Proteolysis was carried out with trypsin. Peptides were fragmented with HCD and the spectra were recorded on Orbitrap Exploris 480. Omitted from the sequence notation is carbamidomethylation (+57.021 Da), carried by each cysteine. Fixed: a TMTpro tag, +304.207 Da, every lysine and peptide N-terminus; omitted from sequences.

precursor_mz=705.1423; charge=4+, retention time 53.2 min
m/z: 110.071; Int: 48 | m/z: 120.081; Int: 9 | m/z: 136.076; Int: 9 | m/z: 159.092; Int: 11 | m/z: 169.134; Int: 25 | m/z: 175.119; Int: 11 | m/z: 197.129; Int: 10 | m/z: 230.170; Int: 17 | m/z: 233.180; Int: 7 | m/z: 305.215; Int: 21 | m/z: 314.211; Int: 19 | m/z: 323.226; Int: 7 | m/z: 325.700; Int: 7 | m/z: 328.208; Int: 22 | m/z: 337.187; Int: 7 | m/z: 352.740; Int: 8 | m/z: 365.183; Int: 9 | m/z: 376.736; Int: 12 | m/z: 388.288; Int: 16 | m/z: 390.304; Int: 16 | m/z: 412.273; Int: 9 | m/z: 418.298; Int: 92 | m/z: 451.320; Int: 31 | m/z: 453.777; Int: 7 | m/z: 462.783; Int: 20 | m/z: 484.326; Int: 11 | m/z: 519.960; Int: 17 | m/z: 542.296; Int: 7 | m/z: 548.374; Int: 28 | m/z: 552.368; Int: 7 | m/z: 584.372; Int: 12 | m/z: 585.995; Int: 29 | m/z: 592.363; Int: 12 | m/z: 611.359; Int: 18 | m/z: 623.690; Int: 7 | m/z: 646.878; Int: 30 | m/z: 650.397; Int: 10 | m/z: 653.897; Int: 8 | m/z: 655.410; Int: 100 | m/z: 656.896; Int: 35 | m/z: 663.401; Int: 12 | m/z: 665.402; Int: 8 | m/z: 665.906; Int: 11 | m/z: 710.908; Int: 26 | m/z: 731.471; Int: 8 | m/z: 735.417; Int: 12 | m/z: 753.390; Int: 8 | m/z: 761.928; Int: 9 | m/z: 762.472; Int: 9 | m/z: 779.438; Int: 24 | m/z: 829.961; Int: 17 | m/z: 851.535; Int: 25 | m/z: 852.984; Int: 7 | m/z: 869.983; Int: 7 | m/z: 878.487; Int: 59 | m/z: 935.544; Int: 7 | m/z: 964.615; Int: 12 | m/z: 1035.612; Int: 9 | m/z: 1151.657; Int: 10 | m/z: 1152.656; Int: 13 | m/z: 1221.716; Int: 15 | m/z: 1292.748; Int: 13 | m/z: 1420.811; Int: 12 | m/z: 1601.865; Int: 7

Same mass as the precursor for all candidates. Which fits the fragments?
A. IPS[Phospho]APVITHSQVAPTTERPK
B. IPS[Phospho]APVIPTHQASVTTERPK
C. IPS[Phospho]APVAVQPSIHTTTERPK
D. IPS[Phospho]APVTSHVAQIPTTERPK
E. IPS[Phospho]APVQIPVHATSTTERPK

B fits best.

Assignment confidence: 99%
Ion assignments:
- immonium H, 110.071
- internal PV-CO, 169.134
- internal PV, 197.129
- whole tag, 305.215
- y3++, 352.740
- a1, 390.304
- b1, 418.298
- y1, 451.320
- y11+++, 519.960
- y2, 548.374
- b3-H3PO4, 584.372
- y13+++, 585.995
- y8++, 611.359
- y14+++, 623.690
- y9++, 646.878
- b10-H3PO4++, 650.397
- b4-H3PO4, 655.410
- y10++, 710.908
- b4, 753.390
- y11++, 779.438
- y12++, 829.961
- b6-H3PO4, 851.535
- y13++, 878.487
- b7-H3PO4, 964.615
- y6, 1035.612
- y8, 1221.716
- y9, 1292.748
- y10, 1420.811